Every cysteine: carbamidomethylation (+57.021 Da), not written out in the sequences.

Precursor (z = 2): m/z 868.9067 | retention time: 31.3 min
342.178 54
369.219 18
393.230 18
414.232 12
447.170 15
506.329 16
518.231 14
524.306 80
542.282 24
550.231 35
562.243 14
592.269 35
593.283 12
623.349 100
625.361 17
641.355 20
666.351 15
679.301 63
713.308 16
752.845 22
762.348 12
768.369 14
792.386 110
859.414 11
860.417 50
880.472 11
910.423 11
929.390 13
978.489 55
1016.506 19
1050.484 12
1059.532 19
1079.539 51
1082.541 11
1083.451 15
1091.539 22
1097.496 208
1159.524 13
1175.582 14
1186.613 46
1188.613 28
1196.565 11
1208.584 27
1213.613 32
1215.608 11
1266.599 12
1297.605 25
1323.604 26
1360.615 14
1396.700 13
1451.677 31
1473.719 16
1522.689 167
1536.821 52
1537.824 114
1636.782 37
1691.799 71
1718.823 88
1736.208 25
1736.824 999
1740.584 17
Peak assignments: 414.23: b4 | 518.23: y4-NH3 | 592.27: y5 | 679.30: y6 | 752.85: y14-H2O++ | 792.39: y7 | 860.42: precursor-NH3++ | 978.49: y9 | 1079.54: y10 | 1208.58: y11 | 1323.60: y12 | 1451.68: y13 | 1522.69: y14 | 1736.82: precursor
Peptide call: TLAQDETSVLSGSWDK (confidence 0.99)
Elemental formula: C74H117N19O29; Error: -15.9 ppm; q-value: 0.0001; From protein: Transcription factor spt8 beta-propeller domain-containing protein (PDIGIT_LOCUS14001, A0A9W4UR62); Protein positions: 278-293; Observed mass: 1735.799 Da; Peptide ends: one end was not made by the enzyme; Order not fixed by the main ion series: T1-L2, S8-V9, G12-K16

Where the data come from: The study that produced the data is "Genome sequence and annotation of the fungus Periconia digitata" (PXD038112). Taxon: Periconia digitata. Conditions of this sample: strain: Y3 (CNCM I-4278); material: mycelium. Digest: trypsin. The measurements were made on timsTOF Pro.